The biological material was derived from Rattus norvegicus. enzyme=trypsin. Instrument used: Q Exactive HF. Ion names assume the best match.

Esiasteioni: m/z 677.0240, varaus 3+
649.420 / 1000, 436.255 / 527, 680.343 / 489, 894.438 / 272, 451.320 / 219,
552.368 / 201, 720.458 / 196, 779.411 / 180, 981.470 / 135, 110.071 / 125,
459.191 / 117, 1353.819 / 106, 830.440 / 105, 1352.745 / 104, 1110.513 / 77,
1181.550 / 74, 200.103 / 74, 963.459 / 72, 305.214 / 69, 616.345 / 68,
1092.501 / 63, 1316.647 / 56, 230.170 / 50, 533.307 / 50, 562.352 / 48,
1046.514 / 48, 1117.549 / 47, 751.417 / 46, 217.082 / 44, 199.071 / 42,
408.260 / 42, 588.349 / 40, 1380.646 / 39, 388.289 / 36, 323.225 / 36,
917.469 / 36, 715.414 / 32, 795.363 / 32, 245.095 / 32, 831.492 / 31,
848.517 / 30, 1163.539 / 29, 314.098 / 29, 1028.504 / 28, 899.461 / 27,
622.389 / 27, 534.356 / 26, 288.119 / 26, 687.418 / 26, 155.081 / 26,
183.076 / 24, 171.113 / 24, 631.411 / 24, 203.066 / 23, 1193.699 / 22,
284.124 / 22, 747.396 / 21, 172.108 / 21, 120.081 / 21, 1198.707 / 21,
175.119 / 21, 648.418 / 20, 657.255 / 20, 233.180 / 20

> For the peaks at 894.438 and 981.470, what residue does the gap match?
Gap of 87.032 observed, consistent with residue mass 87.032 for serine (S).

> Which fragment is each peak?
451.320 [y1 +K[TMTpro]], 552.368 [y2 +T], 649.420 [y3 +P], 720.458 [y4 +A], 848.517 [y5 +Q], 436.255 [b1 +[TMTpro]-M], 533.307 [b2 +P], 680.343 [b3 +M[Oxidation]], 779.411 [b4 +V], 894.438 [b5 +D], 981.470 [b6 +S], 1110.513 [b7 +E], 1181.550 [b8 +A], 1380.646 [b10 +QA], 534.356 [y2-H2O], 631.411 [y3-H2O], 831.492 [y5-NH3], 616.345 [b3-CH4SO], 715.414 [b4-CH4SO], 830.440 [b5-CH4SO], 917.469 [b6-CH4SO], 963.459 [b6-H2O], 1046.514 [b7-CH4SO], 1092.501 [b7-H2O], 1117.549 [b8-CH4SO], 1163.539 [b8-H2O], 1316.647 [b10-CH4SO], 408.260 [a1], 751.417 [a4], 172.108 [internal AQ-CO], 199.071 [internal SE-H2O], 200.103 [internal AQ], 203.066 [internal DS], 217.082 [internal SE], 245.095 [internal PM[Oxidation]], 288.119 [internal SEA], 459.191 [internal PM[Oxidation]VD], 305.214 [cleaved tag]

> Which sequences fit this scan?
[TMTpro]-MPM[Oxidation]VDSEAQAPTK[TMTpro] [confident]

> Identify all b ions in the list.
b1, b2, b3, b4, b5, b6, b7, b8 and b10.

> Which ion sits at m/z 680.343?
Assignment for m/z 680.343: b3, i.e. the first 3 residues (MPM), charge 1+.

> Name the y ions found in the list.
y1, y2, y3, y4 and y5.